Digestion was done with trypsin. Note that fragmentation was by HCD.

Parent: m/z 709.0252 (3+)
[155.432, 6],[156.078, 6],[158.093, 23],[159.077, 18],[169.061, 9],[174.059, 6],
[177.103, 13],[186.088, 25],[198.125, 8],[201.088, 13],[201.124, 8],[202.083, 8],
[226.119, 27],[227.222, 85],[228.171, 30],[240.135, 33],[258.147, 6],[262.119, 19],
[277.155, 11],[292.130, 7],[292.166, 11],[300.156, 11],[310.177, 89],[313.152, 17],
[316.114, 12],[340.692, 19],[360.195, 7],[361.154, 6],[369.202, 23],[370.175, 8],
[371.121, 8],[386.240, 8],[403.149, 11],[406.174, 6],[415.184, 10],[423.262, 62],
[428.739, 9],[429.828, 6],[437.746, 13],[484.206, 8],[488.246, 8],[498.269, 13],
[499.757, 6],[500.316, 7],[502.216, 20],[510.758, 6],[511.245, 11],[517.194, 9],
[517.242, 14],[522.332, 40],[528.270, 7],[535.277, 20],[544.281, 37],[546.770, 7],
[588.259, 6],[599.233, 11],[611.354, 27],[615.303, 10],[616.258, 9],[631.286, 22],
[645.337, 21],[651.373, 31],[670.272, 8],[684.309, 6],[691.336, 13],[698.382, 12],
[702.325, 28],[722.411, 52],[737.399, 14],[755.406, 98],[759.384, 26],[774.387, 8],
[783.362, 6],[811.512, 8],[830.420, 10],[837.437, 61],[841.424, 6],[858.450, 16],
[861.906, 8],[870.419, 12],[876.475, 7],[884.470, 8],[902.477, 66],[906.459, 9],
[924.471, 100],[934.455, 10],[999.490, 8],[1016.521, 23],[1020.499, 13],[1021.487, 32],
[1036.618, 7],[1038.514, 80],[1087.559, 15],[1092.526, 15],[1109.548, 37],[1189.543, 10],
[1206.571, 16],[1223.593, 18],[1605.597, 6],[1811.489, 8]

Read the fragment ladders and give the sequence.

Converting the precursor at m/z 709.0252 (3+) to neutral mass gives 2124.054 Da.

y series read C-terminus first; origin at water plus a proton (19.018):
y2 310.177: +291.159 = a mass that would fit K + Y
y3 423.262: +113.085 = L/I
y4 522.332: +99.070 = V
y5 651.373: +129.041 = E
y6 722.411: +71.038 = A
y7 837.437: +115.026 = D
y8 924.471: +87.034 = S
y9 1038.514: +114.043 = N
y10 1109.548: +71.034 = A
y11 1223.593: +114.045 = N
MH+ minus the last y ion: 901.47 = residues not identified by this step

From a start of one proton (1.007), the b ions read from the N-terminal end:
b2 159.077: +158.070 = a mass that would fit A + S, or G + T
b3 258.147: +99.070 = V
b4 386.240: +128.093 = K
b6 611.354: +225.114 = a mass that would fit P + Q
b7 698.382: +87.028 = S
b8 755.406: +57.024 = G
b9 902.477: +147.071 = F
b10 1016.521: +114.044 = N
b11 1087.559: +71.038 = A

Sequence with mass gaps: <gap 158.070>VK<gap 225.114>SGFNANSDAEVL<gap 291.159>. I and L are not distinguished.

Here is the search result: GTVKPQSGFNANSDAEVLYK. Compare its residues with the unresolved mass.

- GT: calculated 158.069, observed 158.070
- PQ: calculated 225.111, observed 225.114
- YK: calculated 291.158, observed 291.159
Its calculated mass is 2124.049 Da, and the precursor gives 2124.054.

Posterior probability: 99%
Fragment annotation: 924.471 y8, 755.406 b8, 310.177 y2, 1038.514 y9, 902.477 b9, 423.262 y3, 837.437 y7, 722.411 y6, 522.332 y4, 1109.548 y10, 544.281 b11^2, 240.135 b3-H2O, 1021.487 y9-NH3, 651.373 y5, 228.171 int VK, 611.354 b6, 226.119 int PQ, 186.088 int NA, 158.093 int NA-CO, 1016.521 b10, 369.202 b8-H2O^2, 631.286 int PQSGFN, 535.277 b11-H2O^2, 340.692 b7-H2O^2, 262.119 int FN, 159.077 b2, 1223.593 y11, 313.152 int PQS, 1206.571 y11-NH3, 1092.526 y10-NH3, 1087.559 b11, 737.399 b8-H2O, 517.242 int PQSGF, 201.088 int AE, 1020.499 y9-H2O, 698.382 b7, 316.114 int DAE, 870.419 y16^2, 511.245 y9-NH3^2, 300.156 int AEV, 403.149 int SDAE, 292.166 y2-H2O, 277.155 int LY, 415.184 int DAEV, 906.459 y8-H2O, 370.175 int PQSG, 861.906 y16-NH3^2, 201.124 int TV, 202.083 int NS, 884.470 b9-H2O, 386.240 b4, 999.490 b10-NH3, 198.125 int PQ-CO, 546.770 y10-NH3^2, 292.130 int SGF, 258.147 b3, 510.758 y9-H2O^2, 406.174 int SGFN, 499.757 b10-H2O^2